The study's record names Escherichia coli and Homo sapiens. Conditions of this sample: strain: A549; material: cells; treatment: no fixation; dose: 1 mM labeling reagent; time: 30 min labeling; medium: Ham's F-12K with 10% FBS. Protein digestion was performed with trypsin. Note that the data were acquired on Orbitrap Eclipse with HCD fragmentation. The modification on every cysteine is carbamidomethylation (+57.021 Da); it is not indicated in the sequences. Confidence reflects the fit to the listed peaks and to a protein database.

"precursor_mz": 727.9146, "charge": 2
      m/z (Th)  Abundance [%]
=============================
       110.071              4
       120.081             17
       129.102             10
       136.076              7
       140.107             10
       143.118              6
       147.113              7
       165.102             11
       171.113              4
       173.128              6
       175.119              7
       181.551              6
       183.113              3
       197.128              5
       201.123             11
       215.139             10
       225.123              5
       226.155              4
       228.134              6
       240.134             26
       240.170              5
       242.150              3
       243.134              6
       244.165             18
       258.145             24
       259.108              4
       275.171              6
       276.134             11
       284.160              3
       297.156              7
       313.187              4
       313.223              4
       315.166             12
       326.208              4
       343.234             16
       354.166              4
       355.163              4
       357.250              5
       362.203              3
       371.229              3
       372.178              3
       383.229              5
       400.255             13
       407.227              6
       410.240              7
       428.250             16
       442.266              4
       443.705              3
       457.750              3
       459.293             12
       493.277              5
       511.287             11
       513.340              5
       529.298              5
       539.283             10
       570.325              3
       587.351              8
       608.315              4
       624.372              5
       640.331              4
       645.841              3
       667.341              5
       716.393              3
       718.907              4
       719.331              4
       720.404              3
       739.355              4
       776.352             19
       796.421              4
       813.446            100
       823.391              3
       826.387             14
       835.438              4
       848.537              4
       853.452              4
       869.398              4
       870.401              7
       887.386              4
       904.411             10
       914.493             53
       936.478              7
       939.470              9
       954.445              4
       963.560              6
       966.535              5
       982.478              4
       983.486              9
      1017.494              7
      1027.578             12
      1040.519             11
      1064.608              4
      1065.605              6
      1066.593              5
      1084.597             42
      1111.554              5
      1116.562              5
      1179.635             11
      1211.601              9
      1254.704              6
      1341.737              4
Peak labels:
- y1-H2O, 129.102
- internal GL-CO, 143.118
- y1, 147.113
- internal GL, 171.113
- a2, 173.128
- b2-H2O, 183.113
- internal LT-H2O, 197.128
- b2, 201.123
- internal LT, 215.139
- internal GLG, 228.134
- b3-H2O, 240.134
- b3, 258.145
- y2, 275.171
- internal QK(+56.03), 313.187
- internal SGLG, 315.166
- a4, 343.234
- internal PEQ, 355.163
- b4, 371.229
- a5, 400.255
- y6 2+, 407.227
- b5-H2O, 410.240
- b5, 428.250
- y3-NH3, 442.266
- y7 2+, 457.750
- y3, 459.293
- internal PEQK(+56.03), 539.283
- y4-NH3, 570.325
- y4, 587.351
- b7-H2O, 624.372
- internal PEQK(+56.03)Q, 667.341
- y5, 716.393
- precursor-H2O 2+, 718.907
- y6-NH3, 796.421
- y6, 813.446
- y7, 914.493
- y8, 1027.578
- y9-H2O, 1066.593
- y9, 1084.597
- y11, 1254.704
- y12, 1341.737
Proposed sequence: ISGLGLTPEQK(+56.03)QK, probability 90%
Modifications: propionylation on K11
Molecular formula: C64H111N17O21
Precursor error: +0.4 ppm
Matched intensity: 56%
Bond coverage: 12 of 12
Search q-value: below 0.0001
Measured neutral mass: 1453.815 Da